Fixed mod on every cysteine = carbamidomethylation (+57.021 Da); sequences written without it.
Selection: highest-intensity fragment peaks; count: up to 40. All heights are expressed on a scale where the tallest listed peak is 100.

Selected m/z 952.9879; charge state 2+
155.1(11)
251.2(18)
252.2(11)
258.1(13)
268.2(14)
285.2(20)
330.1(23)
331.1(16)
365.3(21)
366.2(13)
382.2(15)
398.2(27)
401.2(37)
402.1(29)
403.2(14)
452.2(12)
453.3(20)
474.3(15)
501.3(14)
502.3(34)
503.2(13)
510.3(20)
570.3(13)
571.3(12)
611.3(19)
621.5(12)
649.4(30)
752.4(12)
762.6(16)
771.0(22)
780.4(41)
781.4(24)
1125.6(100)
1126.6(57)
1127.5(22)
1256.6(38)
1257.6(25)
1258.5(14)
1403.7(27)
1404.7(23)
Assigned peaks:
155.1,y1
251.2,y2-NH3
252.2,b2
268.2,y2
365.3,b3
382.2,y3
453.3,y4
474.3,a4
502.3,b4
503.2,b4+i
510.3,y5
611.3,y6
649.4,b5
752.4,a6
771.0,y14²⁺
780.4,b6
781.4,y8
1125.6,y11
1126.6,y11+i
1256.6,y12
1257.6,y12+i
1403.7,y13
1404.7,y13+i
Assignment: K[Label:13C(6)15N(2)]DIHFMPCSGLTGANIK[Label:13C(6)15N(2)]
Conf.: 0.50
Lower-ranked matches: K[Label:13C(6)15N(2)]DIHFMPCSGLTGANLK[Label:13C(6)15N(2)] [0.50]

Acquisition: organism=Homo sapiens. Run on Orbitrap Fusion. Expect fragment mass errors of up to 0.5 m/z.